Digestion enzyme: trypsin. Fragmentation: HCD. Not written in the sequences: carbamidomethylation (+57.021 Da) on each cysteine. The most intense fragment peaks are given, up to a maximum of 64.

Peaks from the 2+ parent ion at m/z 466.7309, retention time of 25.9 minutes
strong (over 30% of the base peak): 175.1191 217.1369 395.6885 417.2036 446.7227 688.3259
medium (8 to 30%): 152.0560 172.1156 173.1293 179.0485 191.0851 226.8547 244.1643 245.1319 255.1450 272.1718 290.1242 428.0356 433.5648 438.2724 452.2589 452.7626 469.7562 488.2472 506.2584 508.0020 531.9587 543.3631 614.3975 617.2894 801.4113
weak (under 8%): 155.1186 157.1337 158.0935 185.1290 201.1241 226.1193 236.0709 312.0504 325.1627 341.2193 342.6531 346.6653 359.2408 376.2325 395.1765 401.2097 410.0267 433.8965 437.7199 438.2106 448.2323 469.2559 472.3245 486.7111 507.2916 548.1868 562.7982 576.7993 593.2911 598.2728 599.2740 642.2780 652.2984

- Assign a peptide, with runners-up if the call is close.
  MLAESEPR - 99%

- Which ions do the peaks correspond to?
  m/z 158.09: y_1-NH3
m/z 175.12: y_1
m/z 217.14: a_2
m/z 245.13: b_2
m/z 255.15: y_2-NH3
m/z 272.17: y_2
m/z 488.25: y_4
m/z 599.27: y_5-H2O
m/z 617.29: y_5
m/z 688.33: y_6
m/z 801.41: y_7

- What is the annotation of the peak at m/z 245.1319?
  m/z: 245.1319 | Ion: b_2 | Description: the first 2 residues (ML), charge 1+

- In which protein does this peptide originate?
  tRNA uridine(34) hydroxylase (trhO, Q8X8P2), residues 17 to 24.

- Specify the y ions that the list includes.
  y1, y2, y4, y5, y6 and y7.

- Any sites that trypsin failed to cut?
  No, none.